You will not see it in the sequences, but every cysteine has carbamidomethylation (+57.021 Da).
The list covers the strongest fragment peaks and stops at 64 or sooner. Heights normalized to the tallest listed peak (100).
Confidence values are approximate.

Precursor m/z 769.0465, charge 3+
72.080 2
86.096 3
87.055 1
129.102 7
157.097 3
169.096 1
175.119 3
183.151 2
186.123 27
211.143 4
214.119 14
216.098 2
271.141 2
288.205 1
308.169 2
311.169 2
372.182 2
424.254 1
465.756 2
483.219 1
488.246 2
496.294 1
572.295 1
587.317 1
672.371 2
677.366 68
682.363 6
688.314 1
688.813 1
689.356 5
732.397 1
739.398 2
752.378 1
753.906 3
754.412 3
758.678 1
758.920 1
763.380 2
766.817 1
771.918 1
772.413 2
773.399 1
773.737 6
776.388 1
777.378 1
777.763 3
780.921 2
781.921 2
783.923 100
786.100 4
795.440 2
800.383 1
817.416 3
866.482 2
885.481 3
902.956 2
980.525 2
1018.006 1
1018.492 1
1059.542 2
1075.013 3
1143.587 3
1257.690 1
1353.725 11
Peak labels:
175.119	y1 +R
689.356	y6
817.416	y7 +Q
465.756	y8++ +I
1059.542	y9 +E
902.956	y15++
1018.006	y17++ +TE
1075.013	y18++ +N
157.097	b2 +GV
271.141	b3 +N
372.182	b4 +T
688.314	b12++
800.383	y7-NH3
483.219	b5-H2O
129.102	a2
763.380	precursor-NH3+++
72.080	immonium V
86.096	immonium L/I
87.055	immonium N
688.813	b12++ isotope
Interpretation: GVNTEYFQHAVEIQGEVQTR (90%)
Modifications: none | Chemical formula: C100H153N29O34 | Error: +1.8 ppm | Backbone bonds with an ion: 9 of 19 | Termini: one end was not made by the enzyme

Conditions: Proteins were proteolysed with trypsin. Fragmentation | CID.